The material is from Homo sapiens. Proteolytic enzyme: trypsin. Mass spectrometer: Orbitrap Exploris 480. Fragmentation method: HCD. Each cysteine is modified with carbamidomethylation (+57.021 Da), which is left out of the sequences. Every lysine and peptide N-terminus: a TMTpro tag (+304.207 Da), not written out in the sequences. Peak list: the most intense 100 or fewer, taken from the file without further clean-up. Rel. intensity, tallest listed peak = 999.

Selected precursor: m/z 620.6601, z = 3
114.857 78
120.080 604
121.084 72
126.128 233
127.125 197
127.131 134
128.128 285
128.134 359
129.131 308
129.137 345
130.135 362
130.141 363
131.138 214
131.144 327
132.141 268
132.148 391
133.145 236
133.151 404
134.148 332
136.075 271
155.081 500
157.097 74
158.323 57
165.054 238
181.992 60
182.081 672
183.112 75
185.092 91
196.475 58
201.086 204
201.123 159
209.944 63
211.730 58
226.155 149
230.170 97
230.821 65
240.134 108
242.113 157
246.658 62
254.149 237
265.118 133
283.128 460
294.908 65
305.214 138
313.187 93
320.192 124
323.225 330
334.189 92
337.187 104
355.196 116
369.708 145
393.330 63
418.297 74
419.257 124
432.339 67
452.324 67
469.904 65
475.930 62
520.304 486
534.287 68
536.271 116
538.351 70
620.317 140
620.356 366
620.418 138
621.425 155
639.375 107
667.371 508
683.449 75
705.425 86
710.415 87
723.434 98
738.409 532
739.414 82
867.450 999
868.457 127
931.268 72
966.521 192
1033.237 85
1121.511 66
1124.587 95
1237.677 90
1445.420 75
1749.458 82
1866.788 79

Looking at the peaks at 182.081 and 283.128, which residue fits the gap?
Taking the difference yields 101.047, in agreement with threonine (T), residue mass 101.048.

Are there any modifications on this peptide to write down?
No, there is none to report.

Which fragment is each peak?
182.08 -> y1, 283.13 -> y2, 536.27 -> y5, 419.26 -> b1, 520.30 -> b2, 667.37 -> b3, 738.41 -> b4, 867.45 -> b5, 966.52 -> b6, 1124.59 -> b8, 1237.68 -> b9, 265.12 -> y2-H2O, 639.38 -> a3, 710.42 -> a4, 155.08 -> int. PG, 157.10 -> int. GV, 183.11 -> int. VT-H2O, 185.09 -> int. SP, 201.09 -> int. AE, 201.12 -> int. VT, 242.11 -> int. SPG, 254.15 -> int. PGV, 355.20 -> int. GLSP, 120.08 -> imm(F), 136.08 -> imm(Y), 305.21 -> whole tag, 126.13 -> reporter ion, 127.13 -> reporter ion, 127.13 -> reporter ion, 128.13 -> reporter ion, 128.13 -> reporter ion, 129.13 -> reporter ion, 129.14 -> reporter ion, 130.14 -> reporter ion, 130.14 -> reporter ion, 131.14 -> reporter ion, 131.14 -> reporter ion, 132.14 -> reporter ion, 132.15 -> reporter ion, 133.15 -> reporter ion, 133.15 -> reporter ion, 134.15 -> reporter ion, 121.08 -> imm(F) 13C, 739.41 -> b4 13C, 868.46 -> b5 13C

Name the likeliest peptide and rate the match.
NTFAEVTGLSPGVTY, 99%